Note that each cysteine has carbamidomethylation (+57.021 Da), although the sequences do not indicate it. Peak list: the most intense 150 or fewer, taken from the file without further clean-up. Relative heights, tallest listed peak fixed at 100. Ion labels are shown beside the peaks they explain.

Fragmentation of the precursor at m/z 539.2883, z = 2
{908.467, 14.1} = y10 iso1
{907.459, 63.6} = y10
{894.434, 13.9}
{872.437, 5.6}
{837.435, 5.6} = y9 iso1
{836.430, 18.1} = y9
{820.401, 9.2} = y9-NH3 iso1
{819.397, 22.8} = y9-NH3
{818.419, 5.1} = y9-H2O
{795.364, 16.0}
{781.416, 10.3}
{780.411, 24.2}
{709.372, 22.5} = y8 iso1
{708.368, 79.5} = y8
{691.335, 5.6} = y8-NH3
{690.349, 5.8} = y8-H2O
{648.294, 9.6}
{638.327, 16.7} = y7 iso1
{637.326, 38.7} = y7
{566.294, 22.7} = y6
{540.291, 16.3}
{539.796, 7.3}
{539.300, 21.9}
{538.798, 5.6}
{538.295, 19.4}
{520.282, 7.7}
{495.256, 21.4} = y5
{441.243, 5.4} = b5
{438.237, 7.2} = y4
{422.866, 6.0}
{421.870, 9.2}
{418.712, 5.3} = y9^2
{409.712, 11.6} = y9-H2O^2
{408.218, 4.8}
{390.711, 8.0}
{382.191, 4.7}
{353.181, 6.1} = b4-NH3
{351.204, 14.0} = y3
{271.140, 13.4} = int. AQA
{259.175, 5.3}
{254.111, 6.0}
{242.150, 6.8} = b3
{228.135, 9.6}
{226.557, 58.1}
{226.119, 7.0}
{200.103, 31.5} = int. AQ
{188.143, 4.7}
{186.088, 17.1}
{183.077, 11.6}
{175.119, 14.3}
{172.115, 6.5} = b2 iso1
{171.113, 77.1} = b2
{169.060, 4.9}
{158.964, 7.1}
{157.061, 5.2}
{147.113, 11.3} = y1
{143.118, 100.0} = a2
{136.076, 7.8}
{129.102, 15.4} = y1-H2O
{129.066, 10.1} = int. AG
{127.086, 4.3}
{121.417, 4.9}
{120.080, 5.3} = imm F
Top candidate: AVAQAAAGSGFK
Confidence in the match: 99%
Precursor mass error: +0.5 ppm | Matched intensity: 65% | Bonds covered: 9 of 11 | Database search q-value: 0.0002 | Protein match: Aldehyde dehydrogenase domain-containing protein (FOMPIDRAFT_101659, S8F5X6) | Residues the ladder does not order: A1-V2, G10-F11

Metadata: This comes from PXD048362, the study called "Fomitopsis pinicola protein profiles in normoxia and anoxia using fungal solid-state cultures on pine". The sample was obtained from Fomitopsis pinicola. Proteins were digested with trypsin. MS/MS acquired on Orbitrap Exploris 480.